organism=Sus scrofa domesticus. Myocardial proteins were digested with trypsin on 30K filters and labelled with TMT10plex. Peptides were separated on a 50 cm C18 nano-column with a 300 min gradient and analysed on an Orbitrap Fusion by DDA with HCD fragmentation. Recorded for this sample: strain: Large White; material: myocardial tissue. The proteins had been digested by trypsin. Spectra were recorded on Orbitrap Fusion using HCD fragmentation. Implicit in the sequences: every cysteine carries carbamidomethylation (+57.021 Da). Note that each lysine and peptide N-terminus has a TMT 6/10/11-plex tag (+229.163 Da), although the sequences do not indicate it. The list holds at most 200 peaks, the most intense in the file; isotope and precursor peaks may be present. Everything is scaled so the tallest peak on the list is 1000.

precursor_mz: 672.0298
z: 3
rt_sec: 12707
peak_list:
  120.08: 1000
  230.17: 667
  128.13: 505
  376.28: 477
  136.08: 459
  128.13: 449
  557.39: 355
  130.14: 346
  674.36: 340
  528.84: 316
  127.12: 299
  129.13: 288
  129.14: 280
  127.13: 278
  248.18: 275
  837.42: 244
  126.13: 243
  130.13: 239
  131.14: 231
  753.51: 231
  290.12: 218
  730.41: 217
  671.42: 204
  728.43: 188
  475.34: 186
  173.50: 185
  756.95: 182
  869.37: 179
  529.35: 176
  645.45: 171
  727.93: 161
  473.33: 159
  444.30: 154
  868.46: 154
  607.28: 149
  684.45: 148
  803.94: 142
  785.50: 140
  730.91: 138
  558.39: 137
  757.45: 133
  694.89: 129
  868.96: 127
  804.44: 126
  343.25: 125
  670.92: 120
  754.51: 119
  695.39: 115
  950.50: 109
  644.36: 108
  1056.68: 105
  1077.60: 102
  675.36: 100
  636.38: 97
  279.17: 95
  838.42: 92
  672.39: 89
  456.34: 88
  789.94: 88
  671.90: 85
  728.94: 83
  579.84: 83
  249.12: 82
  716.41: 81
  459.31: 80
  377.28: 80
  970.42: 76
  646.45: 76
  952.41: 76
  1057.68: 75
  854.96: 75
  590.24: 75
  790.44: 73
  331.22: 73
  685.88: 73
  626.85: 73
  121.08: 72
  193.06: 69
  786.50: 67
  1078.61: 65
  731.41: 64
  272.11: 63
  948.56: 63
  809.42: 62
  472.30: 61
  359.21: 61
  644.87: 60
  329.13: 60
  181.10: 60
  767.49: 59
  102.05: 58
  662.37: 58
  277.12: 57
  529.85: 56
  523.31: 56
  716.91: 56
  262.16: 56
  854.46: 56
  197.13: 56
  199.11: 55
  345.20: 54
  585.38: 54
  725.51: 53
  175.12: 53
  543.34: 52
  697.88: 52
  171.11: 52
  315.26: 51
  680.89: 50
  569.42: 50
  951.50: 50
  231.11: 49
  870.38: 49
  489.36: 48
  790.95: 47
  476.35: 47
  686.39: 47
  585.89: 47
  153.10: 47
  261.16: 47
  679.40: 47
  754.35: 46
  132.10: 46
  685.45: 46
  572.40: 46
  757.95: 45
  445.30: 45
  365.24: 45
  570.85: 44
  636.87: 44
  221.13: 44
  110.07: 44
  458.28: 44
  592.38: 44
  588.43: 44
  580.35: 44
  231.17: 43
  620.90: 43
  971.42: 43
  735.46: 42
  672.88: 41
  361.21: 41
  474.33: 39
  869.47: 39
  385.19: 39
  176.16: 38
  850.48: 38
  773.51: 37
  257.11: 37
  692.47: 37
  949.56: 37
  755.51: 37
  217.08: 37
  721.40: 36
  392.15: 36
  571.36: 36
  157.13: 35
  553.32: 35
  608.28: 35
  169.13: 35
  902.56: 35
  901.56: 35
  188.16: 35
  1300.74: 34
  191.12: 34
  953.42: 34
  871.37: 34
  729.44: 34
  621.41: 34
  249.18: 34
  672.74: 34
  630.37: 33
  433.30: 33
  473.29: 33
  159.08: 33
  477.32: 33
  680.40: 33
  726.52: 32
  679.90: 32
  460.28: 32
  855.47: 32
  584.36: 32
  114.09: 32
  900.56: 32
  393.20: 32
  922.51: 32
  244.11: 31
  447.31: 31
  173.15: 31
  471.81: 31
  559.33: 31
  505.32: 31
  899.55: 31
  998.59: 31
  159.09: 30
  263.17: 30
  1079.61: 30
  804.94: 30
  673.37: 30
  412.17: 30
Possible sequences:
- ELAEEKETAFEFL, very likely
Mods: only the fixed ones; Calculated monoisotopic mass: 2013.0712 Da; Precursor error: -1.8 ppm; Matched intensity: 38%
Peak labels:
132.10  y1 +L
279.17  y2 +F
359.21  b1 +E
472.30  b2 +L
543.34  b3 +A
579.84  b6++ +EEK
644.36  b7++ +E
694.89  b8++ +T
730.41  b9++ +A
803.94  b10++ +F
868.46  b11++ +E
114.09  y1-H2O
261.16  y2-H2O
685.88  b8-H2O++
721.40  b9-H2O++
331.22  a1
444.30  a2
102.05  Imm-E
120.08  Imm-F
230.17  tag ion
126.13  reporter
127.12  reporter
127.13  reporter
128.13  reporter
128.13  reporter
129.13  reporter
129.14  reporter
130.13  reporter
130.14  reporter
131.14  reporter
121.08  Imm-F iso1
231.17  tag ion iso1
445.30  a2 iso1
580.35  b6++ iso1
644.87  b7++ iso1
686.39  b8-H2O++ iso1
695.39  b8++ iso1
730.91  b9++ iso1
731.41  b9++ iso2
804.44  b10++ iso1
804.94  b10++ iso2
868.96  b11++ iso1
869.47  b11++ iso2